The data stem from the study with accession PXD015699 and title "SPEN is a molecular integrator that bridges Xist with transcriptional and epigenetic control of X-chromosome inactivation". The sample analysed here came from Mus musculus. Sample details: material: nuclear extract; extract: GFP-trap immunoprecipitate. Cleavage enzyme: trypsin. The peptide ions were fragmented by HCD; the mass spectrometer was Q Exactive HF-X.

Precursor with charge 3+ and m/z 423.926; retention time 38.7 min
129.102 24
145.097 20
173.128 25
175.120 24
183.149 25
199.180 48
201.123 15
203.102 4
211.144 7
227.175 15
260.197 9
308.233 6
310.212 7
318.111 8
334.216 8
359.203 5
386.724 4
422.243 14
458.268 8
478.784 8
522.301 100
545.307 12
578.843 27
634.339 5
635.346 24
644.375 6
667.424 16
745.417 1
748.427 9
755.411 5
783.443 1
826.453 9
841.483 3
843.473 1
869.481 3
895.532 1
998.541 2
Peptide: LLSIAGTRPSVR
Reliability: 0.99
Mods: none
Matched intensity: 60%
Cleavages seen: 7 of 11
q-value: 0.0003
Species: Mus musculus
Observed mass: 1268.756 Da
Residues the ladder does not order: G6-R8, P9-V11
What each peak is: 175.12: y1 +R; 458.27: y4 +PSV; 386.72: y7(2+) +GTR; 843.47: y8 +A; 422.24: y8(2+); 478.78: y9(2+) +I; 522.30: y10(2+) +S; 578.84: y11(2+) +L; 227.18: b2 +LL; 755.41: y7-17; 826.45: y8-17; 199.18: a2; 173.13: internal LS-28; 201.12: internal LS